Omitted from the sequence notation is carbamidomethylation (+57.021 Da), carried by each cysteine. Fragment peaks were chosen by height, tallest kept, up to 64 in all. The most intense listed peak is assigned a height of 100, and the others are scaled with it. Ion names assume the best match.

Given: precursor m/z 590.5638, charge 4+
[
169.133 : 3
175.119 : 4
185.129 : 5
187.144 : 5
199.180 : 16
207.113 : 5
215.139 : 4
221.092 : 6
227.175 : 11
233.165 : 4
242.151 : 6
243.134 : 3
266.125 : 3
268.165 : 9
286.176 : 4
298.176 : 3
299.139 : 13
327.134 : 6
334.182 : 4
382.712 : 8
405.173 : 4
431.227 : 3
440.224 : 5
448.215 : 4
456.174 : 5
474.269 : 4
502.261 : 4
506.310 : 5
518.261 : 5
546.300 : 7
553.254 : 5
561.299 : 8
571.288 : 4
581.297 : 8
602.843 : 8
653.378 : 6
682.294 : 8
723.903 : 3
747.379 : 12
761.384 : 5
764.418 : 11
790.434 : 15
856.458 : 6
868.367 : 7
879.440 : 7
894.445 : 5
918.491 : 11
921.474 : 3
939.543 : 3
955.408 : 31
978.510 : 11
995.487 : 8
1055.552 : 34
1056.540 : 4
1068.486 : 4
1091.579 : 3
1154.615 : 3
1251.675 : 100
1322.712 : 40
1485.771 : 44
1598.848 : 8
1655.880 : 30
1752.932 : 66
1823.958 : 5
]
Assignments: 175.119 -> y1, 185.129 -> int IA, 187.144 -> int TI-CO, 215.139 -> int TI, 221.092 -> b2, 266.125 -> int HQ, 268.165 -> int PGL, 286.176 -> int TIA, 405.173 -> b4-H2O, 431.227 -> int PGLY, 506.310 -> y4, 518.261 -> b5-H2O, 653.378 -> y5, 761.384 -> b8, 790.434 -> y6, 856.458 -> b9-H2O, 918.491 -> y7, 1055.552 -> y8, 1154.615 -> y9, 1251.675 -> y10, 1322.712 -> y11, 1485.771 -> y12, 1598.848 -> y13, 1655.880 -> y14, 1752.932 -> y15, 1823.958 -> y16
Proposed peptide: YGTTIAPGLYAPVHQHFFIAR
ID confidence: confident
Modifications: none | Elemental formula: C113H163N29O27 | Error: -0.5 ppm | Matched intensity: 63% | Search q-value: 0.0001 | Neutral mass: 2358.226 Da

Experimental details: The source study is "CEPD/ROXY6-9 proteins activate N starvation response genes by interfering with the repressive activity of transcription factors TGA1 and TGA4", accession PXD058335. The sample was prepared from Arabidopsis thaliana. Experimental condition: strain: Col-0; material: root; treatment: biotin 150 µM, 1 h; extract: streptavidin pull-down of biotinylated proteins. Proteins were digested with trypsin. The instrument was Q Exactive HF. The peak lists were processed by MaxQuant, which moves fragments of known charge to their 1+ m/z.